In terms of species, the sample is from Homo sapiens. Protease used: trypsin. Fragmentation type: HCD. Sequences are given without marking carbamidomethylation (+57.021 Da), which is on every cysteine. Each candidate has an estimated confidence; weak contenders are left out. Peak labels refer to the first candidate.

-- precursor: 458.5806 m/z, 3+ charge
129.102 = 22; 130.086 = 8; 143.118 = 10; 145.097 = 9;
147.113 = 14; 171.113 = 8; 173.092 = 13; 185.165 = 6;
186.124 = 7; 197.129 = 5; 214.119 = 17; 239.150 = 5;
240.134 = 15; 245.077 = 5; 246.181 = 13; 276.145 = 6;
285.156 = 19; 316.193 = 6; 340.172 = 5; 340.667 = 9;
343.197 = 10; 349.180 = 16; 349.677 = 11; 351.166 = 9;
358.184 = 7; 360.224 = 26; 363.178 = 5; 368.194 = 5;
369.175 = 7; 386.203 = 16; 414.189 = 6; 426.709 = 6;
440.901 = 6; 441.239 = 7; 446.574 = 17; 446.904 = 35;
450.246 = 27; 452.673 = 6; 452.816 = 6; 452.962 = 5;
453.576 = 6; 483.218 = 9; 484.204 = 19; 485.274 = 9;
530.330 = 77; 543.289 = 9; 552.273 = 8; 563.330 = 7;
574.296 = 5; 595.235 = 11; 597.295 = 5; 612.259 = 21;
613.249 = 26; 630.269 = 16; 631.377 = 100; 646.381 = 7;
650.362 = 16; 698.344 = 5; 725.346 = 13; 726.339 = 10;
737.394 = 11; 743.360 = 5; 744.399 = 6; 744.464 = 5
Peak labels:
y6	631.377
y5	530.330
y3	360.224
b5-NH3	613.249
y1-H2O	129.102
b5-H2O	612.259
b4-NH3	484.204
AVN internal	285.156
VN internal	214.119
b3	386.203
b5	630.269
b2-NH3	240.134
y1	147.113
y2	246.181
b6-H2O	725.346
TA internal	173.092
AV-CO internal	143.118
y3-NH3	343.197
TA-CO internal	145.097
b4-H2O	483.218
AV internal	171.113
y1-NH3	130.086
b3-NH3	369.175
VN-CO internal	186.124
y6²⁺	316.193
b7-NH3²⁺	414.189
b2-H2O	239.150
ED internal	245.077
y7	744.464
b6	743.360
b3-H2O	368.194
b6-H2O²⁺	363.178
Call: QKEDELTAVNVK [secure, 99%]
Monoisotopic mass: 1372.7198 Da; Error: +0.1 ppm; Species: Homo sapiens; Order not shown by the fragments: Q1-E3, D4-E5, A8-V9